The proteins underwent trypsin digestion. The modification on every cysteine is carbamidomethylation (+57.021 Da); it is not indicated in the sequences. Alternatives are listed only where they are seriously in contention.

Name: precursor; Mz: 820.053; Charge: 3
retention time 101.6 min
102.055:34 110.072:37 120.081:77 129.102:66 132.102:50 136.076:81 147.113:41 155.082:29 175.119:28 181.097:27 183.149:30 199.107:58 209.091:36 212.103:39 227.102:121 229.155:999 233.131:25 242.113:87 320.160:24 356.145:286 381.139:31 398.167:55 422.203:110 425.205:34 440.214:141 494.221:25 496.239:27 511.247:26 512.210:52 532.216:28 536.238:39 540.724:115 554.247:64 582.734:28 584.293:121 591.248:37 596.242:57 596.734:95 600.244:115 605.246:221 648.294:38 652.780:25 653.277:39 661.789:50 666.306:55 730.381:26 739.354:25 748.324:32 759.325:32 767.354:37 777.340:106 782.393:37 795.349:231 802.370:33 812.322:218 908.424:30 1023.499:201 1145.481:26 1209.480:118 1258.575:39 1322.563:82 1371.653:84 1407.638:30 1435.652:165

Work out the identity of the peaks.
y1 +I: 132.102
y2 +P: 229.155
y5 +PEE: 584.293
y7 +PT: 782.393
y10 +PGS: 1023.499
b5: 600.244
b7 +PD: 812.322
b9++ +PN: 512.210
b10++ +G: 540.724
b11 +E: 1209.480
b11++: 605.246
b12 +L: 1322.563
b12++: 661.789
b13 +L: 1435.652
b7-CH4SO: 748.324
b10-NH3++: 532.216
b11-CH4SO: 1145.481
b11-H2O++: 596.242
b11-NH3++: 596.734
b12-CH4SO: 1258.575
b12-H2O++: 652.780
b12-NH3++: 653.277
b13-CH4SO: 1371.653
a2: 233.131
a3: 320.160
int(PG): 155.082
int(PT-H2O): 181.097
int(PT): 199.107
int(PE-H2O): 209.091
int(PN): 212.103
int(PE): 227.102
int(PGS): 242.113
int(PEE): 356.145
int(PNGE): 398.167
int(PTPE): 425.205
int(PGSPT): 440.214
int(PNGEL): 511.247
int(PTPEE): 554.247
imm(E): 102.055
imm(H): 110.072

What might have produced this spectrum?
M(+15.99)LSHDPDPNGELLPGSPTPEEPI
Probability correct: 99%

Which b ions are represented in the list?
b5, b7, b9, b10, b11, b12 and b13.

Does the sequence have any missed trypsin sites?
No.

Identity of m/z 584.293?
Ion y5 is the peak at m/z 584.293: the last 5 residues (PEEPI), charge 1+.